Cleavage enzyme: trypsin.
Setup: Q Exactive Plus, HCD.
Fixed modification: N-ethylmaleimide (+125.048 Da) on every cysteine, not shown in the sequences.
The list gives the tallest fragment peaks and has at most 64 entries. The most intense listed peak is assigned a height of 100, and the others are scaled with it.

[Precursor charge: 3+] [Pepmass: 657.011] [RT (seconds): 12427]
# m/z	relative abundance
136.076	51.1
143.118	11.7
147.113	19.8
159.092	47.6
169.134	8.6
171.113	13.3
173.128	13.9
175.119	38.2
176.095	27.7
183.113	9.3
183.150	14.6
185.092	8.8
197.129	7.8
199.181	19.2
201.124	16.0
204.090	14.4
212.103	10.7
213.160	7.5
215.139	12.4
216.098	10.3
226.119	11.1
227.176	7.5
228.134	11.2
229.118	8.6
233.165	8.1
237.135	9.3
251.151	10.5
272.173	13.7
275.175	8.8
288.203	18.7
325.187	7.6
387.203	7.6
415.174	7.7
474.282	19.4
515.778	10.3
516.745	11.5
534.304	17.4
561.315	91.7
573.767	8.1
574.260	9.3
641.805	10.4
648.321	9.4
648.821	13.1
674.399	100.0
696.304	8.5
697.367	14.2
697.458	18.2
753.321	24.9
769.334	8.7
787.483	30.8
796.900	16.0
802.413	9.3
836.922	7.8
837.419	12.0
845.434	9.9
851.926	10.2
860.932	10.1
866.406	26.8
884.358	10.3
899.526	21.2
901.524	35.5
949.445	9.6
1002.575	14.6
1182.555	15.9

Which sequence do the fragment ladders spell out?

Precursor neutral mass is 1968.011 Da (m/z 657.011, charge state 3+).

Series: y; read from: C-terminus; start: water plus a proton (19.018):
y1 175.119: +156.101 = R
y2 288.203: +113.084 = L/I
y3 474.282: +186.079 = W
y4 561.315: +87.033 = S
y5 674.399: +113.084 = L/I
y6 787.483: +113.084 = L/I
y7 901.524: +114.041 = N
y8 1002.575: +101.051 = T
End of the y ladder to MH+: 966.44 = a gap, left open

In the b series, reading runs from the N-terminus and begins at a proton (1.007):
b? 696.304: +695.297 = a gap, left open
b? 753.321: +57.017 = G
b? 866.406: +113.085 = L/I
b? 1182.555: +316.149 = a gap, left open

Across the two ladders, b 866.406 to the complement of y 1002.575: 101.04 = T

Combined: [695.297]GLTTNLLSWLR. These steps give only the mass of each gap. Read L as L or I.

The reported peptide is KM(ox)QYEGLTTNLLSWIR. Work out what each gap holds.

The gap of 695.297 is KM(ox)QYE, calculated 695.295.
Peptide mass: 1968.014 Da (calculated).

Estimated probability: 0.99
Assigned peaks: 136.08 -> Y immonium; 143.12 -> internal GL-CO; 159.09 -> W immonium; 171.11 -> internal GL; 173.13 -> internal LS-CO; 175.12 -> y1; 183.11 -> internal LS-H2O; 197.13 -> internal LT-H2O; 199.18 -> internal LL-CO; 201.12 -> internal LS; 215.14 -> internal LT; 216.10 -> internal TN; 227.18 -> internal LL; 228.13 -> internal NL; 288.20 -> y2; 387.20 -> internal LSW; 474.28 -> y3; 561.32 -> y4; 648.32 -> b11 2+; 648.82 -> b11 2+ iso1; 674.40 -> y5; 696.30 -> b5; 753.32 -> b6; 787.48 -> y6; 802.41 -> b7-CH4SO; 866.41 -> b7; 901.52 -> y7; 949.45 -> b8-H2O; 1002.58 -> y8; 1182.56 -> b10